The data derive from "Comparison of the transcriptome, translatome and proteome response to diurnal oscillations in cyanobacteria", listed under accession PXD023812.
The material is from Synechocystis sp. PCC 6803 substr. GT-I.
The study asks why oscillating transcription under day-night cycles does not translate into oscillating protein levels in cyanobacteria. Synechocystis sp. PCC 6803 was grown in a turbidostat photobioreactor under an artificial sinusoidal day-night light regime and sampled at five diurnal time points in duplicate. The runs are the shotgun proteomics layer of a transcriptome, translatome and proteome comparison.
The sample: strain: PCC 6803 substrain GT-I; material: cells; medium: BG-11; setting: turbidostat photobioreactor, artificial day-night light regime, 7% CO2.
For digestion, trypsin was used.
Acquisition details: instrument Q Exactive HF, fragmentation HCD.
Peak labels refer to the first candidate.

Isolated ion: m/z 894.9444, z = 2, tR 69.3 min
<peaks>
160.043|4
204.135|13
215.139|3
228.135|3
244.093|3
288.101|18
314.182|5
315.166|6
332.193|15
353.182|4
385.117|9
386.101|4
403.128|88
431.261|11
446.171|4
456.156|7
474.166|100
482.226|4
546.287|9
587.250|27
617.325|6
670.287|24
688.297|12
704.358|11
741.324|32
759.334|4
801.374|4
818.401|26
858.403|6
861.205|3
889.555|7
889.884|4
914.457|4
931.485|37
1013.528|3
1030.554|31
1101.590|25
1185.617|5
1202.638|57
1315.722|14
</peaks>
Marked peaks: {"204.135": "y2+ +GK", "332.193": "y3+ +Q", "431.261": "y4+ +V", "546.287": "y5+ +D", "617.325": "y6+ +A", "704.358": "y7+ +S", "818.401": "y8+ +N", "931.485": "y9+ +I", "1030.554": "y10+ +V", "1101.590": "y11+ +A", "1202.638": "y12+ +T", "1315.722": "y13+ +I", "160.043": "b1+ +(fo)-M", "288.101": "b2+ +Q", "403.128": "b3+ +D", "474.166": "b4+ +A", "587.250": "b5+ +I", "688.297": "b6+ +T", "759.334": "b7+ +A", "858.403": "b8+ +V", "314.182": "y3-H2O+", "315.166": "y3-NH3+", "801.374": "y8-NH3+", "914.457": "y9-NH3+", "1013.528": "y10-NH3+", "1185.617": "y12-NH3+", "385.117": "b3-H2O+", "386.101": "b3-NH3+", "456.156": "b4-H2O+", "670.287": "b6-H2O+", "741.324": "b7-H2O+", "446.171": "a4+", "215.139": "internal IT", "228.135": "internal IN", "244.093": "internal QD"}
Putative peptide: (fo)-MQDAITAVINSADVQGK, probability 0.90
Theoretical neutral mass: 1787.8724 Da | Backbone bonds with an ion: 15 of 16 | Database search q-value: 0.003 | Protein match: Allophycocyanin beta chain (apcB, Q01952) | Position in protein: 1-17 | Species: Synechocystis sp. | Neutral mass: 1787.874 Da